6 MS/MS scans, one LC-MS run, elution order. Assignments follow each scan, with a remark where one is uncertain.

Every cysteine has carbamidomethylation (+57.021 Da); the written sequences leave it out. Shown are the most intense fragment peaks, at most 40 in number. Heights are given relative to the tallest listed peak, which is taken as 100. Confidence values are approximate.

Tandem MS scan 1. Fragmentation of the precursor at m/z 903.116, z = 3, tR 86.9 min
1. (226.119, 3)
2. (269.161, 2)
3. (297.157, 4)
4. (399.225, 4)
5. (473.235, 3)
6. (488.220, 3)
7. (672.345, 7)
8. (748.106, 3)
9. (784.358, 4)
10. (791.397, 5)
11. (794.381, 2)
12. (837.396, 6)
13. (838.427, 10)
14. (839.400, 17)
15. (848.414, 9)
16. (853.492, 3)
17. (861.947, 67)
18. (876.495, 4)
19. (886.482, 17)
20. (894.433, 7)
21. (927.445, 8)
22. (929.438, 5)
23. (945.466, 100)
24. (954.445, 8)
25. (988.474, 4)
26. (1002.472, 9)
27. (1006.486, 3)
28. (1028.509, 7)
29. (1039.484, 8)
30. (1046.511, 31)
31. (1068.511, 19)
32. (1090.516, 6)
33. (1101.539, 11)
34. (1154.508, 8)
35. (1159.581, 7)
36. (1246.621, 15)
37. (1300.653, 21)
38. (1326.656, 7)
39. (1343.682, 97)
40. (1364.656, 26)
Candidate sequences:
1. GPAAPDM(ox)KPSADPIPSLTPGNTADSGVK | 0.90
Mods: oxidation on M7 | Formula: C115H187N31O42S | Explained intensity: 67%
Ion assignments: 791.40 y8; 848.41 y9 +G; 945.47 y10 +P; 473.24 y10++; 1046.51 y11 +T; 1159.58 y12 +L; 1246.62 y13 +S; 1343.68 y14 +P; 672.35 y14++; 226.12 b3 +GPA; 297.16 b4 +A; 784.36 b8; 1039.48 b11 +PSA; 1154.51 b12 +D; 1364.66 b14 +PI; 927.45 y10-H2O; 1028.51 y11-H2O; 1326.66 y14-NH3; 1090.52 b12-CH4SO; 1300.65 b14-CH4SO; 269.16 a4; 399.23 internal PSLT; 488.22 internal PDM(ox)K

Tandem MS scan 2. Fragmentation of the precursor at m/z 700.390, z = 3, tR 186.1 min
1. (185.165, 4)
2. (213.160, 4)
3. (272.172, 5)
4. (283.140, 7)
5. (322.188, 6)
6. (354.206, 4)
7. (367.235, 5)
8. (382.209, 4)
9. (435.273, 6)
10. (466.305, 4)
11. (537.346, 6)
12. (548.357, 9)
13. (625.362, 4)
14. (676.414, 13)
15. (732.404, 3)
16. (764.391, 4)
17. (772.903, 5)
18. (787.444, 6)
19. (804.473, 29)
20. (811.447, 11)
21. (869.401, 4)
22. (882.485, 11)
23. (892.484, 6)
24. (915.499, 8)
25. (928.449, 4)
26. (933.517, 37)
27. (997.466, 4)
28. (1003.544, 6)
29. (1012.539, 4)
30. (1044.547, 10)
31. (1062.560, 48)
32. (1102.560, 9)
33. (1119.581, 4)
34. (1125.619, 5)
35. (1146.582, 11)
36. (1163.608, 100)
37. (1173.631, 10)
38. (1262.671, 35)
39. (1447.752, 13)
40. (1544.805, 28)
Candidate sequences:
1. VLATVAPGQVTEEQQLLFR | 0.99
Mods: none | Formula: C94H155N25O29 | Explained intensity: 80%
Ion assignments: 322.19 y2 +FR; 435.27 y3 +L; 548.36 y4 +L; 676.41 y5 +Q; 804.47 y6 +Q; 933.52 y7 +E; 1062.56 y8 +E; 1163.61 y9 +T; 1262.67 y10 +V; 1447.75 y12 +GQ; 1544.81 y13 +P; 772.90 y13++; 213.16 b2 +VL; 787.44 y6-NH3; 915.50 y7-H2O; 1044.55 y8-H2O; 1146.58 y9-NH3; 764.39 y13-NH3++; 367.24 b4-H2O; 466.31 b5-H2O; 185.17 a2; 283.14 internal PGQ; 382.21 internal PGQV

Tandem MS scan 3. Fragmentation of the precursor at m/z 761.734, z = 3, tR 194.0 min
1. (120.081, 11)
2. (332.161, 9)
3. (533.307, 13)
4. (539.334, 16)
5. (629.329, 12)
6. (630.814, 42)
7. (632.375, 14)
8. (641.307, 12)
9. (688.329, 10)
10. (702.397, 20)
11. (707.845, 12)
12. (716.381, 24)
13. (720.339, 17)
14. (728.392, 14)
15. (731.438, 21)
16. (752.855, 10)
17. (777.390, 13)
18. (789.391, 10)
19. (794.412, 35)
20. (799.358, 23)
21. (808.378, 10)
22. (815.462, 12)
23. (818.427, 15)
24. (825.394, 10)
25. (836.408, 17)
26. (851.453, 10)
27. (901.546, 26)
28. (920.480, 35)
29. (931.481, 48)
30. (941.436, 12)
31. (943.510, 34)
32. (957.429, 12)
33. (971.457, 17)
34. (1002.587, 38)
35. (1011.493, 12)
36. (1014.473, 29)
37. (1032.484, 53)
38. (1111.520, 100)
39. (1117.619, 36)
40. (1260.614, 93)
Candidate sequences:
1. SPFIHFNVSHDTGLVVLSASR | 0.90
Mods: none | Formula: C103H159N29O30 | Explained intensity: 24%
Ion assignments: 533.31 y5; 632.38 y6 +V; 731.44 y7 +V; 901.55 y9 +GL; 1002.59 y10 +T; 1117.62 y11 +D; 851.45 y16++; 332.16 b3 +SPF; 641.31 b11++; 720.34 b13++ +TG; 825.39 b7-H2O; 1011.49 b9-H2O; 120.08 imm F

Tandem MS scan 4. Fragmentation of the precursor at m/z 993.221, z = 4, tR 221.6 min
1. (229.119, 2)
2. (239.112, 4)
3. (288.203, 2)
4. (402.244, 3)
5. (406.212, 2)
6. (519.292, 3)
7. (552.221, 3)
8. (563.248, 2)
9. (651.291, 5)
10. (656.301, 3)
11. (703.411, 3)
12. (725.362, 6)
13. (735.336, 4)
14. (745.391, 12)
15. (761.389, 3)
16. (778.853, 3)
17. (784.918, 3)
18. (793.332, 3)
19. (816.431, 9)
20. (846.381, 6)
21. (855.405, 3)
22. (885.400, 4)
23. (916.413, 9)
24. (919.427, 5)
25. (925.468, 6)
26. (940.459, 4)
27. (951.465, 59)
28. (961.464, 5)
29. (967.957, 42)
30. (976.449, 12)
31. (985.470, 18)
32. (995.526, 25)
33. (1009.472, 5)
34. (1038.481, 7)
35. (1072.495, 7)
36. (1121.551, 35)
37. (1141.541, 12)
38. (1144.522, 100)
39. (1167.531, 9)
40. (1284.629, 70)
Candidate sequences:
1. THSDSKPYGPM(ox)SVGLDFSLPGMEHVYGIPEHADNLR | 0.90
Mods: oxidation on M11 | Formula: C174H261N47O56S2 | Explained intensity: 53%
Ion assignments: 288.20 y2 +LR; 402.24 y3 +N; 725.36 y6 +HAD; 951.47 y8 +PE; 1121.55 y10 +GI; 1284.63 y11 +Y; 919.43 y16++; 967.96 y17++ +P; 1141.54 y20++ +FSL; 239.11 b2 +TH; 656.30 b6; 916.41 b8 +PY; 735.34 b7-H2O; 778.85 b15-NH3++; 1009.47 b19-H2O++; 229.12 internal LD; 552.22 internal PGMEH; 651.29 internal PGMEHV

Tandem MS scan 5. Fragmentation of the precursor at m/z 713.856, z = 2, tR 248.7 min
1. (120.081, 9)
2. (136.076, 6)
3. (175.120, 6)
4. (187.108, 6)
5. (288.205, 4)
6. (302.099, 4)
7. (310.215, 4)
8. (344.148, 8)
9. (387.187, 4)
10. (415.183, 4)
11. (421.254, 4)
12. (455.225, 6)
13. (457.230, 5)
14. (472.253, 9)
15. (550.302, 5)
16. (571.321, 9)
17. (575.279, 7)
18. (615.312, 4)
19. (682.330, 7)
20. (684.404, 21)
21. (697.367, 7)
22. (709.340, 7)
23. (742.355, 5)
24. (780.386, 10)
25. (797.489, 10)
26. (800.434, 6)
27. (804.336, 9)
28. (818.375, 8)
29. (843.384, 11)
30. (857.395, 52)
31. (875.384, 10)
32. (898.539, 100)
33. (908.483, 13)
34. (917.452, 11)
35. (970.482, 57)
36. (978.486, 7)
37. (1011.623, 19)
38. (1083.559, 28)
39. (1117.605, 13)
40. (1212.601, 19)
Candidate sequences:
1. DVELLCFEFVR | 0.99
Mods: only the fixed ones | Formula: C65H99N15O19S | Explained intensity: 39%
Ion assignments: 175.12 y1 +R; 421.25 y3 +FV; 550.30 y4 +E; 697.37 y5 +F; 857.40 y6 +C; 970.48 y7 +L; 1083.56 y8 +L; 1212.60 y9 +E; 344.15 b3 +DVE; 457.23 b4 +L; 187.11 a2; 120.08 imm F

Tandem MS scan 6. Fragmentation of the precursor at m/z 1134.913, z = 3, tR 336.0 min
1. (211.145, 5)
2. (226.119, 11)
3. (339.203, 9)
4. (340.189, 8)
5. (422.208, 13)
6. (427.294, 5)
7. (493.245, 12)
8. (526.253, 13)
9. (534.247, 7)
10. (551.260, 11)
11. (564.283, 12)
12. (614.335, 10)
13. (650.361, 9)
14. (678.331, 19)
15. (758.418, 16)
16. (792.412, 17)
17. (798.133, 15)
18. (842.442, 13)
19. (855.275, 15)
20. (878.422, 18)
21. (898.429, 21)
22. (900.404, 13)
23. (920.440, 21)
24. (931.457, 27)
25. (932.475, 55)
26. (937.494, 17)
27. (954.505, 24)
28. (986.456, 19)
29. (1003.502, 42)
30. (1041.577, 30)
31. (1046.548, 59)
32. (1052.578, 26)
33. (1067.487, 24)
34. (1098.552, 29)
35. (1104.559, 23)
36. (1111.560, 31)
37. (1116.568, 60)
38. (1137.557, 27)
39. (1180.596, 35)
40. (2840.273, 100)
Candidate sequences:
1. VTLLQNDGILPQLPLEADYELM(ox)ELNAAM(ox)QK | 0.60
Ion assignments: 422.21 y3 +M(ox)QK; 493.25 y4 +A; 564.28 y5 +A; 678.33 y6 +N; 1067.49 y9 +M(ox)EL; 534.25 y9++; 427.29 b4; 1116.57 y10-CH4SO; 937.49 b9-NH3

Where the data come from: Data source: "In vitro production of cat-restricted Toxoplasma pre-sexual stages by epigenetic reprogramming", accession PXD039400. Species in the dataset: Homo sapiens and Toxoplasma gondii RH. Recorded for this sample: strain: RH AP2XII-1 mAID / AP2XI-2 mAID; material: infected human foreskin fibroblast cells; genotype: AP2XII-1 and AP2XI-2 conditional double knockdown (auxin-inducible degron); treatment: indole-3-acetic acid (AP2 depletion); time: 48 h; medium: DMEM with 10% fetal bovine serum. The sample was digested using trypsin. MS/MS acquired on Q Exactive HF.